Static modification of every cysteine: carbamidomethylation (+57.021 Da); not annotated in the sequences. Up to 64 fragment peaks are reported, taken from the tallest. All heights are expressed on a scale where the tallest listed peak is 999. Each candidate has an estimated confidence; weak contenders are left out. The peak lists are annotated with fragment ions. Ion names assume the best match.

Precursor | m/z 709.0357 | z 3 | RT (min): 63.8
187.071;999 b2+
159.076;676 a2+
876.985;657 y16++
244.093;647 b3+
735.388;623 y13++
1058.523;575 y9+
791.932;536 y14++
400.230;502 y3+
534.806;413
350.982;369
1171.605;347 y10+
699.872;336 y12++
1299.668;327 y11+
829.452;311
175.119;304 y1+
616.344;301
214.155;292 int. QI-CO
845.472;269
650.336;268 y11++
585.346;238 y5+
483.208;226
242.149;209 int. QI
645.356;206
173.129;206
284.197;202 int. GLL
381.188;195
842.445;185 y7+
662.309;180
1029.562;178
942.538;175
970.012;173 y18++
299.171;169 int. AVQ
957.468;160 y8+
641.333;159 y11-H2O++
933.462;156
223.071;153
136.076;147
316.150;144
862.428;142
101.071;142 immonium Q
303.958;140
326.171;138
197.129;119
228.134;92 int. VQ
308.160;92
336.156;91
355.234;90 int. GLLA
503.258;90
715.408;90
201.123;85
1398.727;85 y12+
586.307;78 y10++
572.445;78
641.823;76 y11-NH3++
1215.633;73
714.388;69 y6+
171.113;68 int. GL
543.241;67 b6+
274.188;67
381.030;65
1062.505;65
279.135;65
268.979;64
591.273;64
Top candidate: DAGEGLLAVQITDQEGKPQR (secure, 99%)
Formula: C89H149N27O33
Intensity explained: 64%
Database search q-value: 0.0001
Neutral mass: 2124.085 Da

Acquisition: Taxon: Mus musculus. The sample: strain: mHippoE-2; material: hippocampal cell line lysate; extract: RNA pulldown, streptavidin-agarose, biotin elution. enzyme=trypsin. The instrument used was Q Exactive HF.